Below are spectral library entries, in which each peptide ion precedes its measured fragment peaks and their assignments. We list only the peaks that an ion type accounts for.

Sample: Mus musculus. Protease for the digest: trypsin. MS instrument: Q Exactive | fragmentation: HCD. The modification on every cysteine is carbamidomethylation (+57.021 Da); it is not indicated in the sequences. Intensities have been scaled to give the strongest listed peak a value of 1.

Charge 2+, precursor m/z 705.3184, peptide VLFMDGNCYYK
'185.165': 1.000 (a2), '120.081': 0.953 (imm. F), '213.160': 0.837 (b2), '919.360': 0.674 (y7), '1197.479': 0.543 (y9), '1050.411': 0.490 (y8), '129.102': 0.405 (y1-H2O), '804.336': 0.357 (y6),
'147.113': 0.263 (y1), '130.087': 0.108 (y1-NH3), '136.076': 0.100 (imm. Y), '360.230': 0.098 (b3), '633.268': 0.077 (y4), '104.054': 0.071 (imm. M), '447.127': 0.068 (DGNC internal), '310.176': 0.068 (y2)
How sure: 0.99

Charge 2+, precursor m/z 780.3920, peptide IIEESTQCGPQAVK
'199.181': 1.000 (a2), '1204.557': 0.480 (y11), '1333.616': 0.462 (y12), '227.175': 0.457 (b2), '759.377': 0.430 (y7), '1075.522': 0.409 (y10), '988.491': 0.249 (y9), '599.352': 0.230 (y6),
'317.220': 0.228 (y3), '147.112': 0.200 (y1), '870.415': 0.158 (y8-NH3), '356.217': 0.153 (b3), '542.333': 0.150 (y5), '129.102': 0.090 (y1-H2O)
How sure: 0.99